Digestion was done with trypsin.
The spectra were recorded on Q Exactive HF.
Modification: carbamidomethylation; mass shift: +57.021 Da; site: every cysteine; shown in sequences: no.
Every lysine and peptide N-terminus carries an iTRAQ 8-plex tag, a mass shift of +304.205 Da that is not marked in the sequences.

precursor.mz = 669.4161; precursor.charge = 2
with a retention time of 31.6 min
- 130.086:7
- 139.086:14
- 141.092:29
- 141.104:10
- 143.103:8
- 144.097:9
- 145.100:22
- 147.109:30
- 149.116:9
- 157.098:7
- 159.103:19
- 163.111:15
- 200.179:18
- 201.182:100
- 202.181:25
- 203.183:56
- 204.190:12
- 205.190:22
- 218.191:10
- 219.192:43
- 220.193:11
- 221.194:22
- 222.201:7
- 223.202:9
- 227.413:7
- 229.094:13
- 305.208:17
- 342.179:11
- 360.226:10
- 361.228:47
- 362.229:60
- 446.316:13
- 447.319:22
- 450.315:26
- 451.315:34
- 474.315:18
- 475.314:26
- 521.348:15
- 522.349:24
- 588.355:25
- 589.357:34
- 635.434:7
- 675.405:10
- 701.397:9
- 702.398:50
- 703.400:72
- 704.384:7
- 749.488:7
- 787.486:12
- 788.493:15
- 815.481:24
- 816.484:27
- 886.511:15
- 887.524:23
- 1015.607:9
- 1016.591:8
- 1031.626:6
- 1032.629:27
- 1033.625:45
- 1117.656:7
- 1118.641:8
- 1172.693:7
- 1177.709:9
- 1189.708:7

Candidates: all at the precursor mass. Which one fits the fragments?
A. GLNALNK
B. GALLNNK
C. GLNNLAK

The answer is C.

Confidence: 0.99
Labelled peaks: b4 703.400, b1 362.229, y1 451.315, b3 589.357, b5 816.484, b2 475.314, y2 522.349, b6 887.524, a2 447.319, tag ion 305.208, a5 788.493, a4 675.405, y3 635.434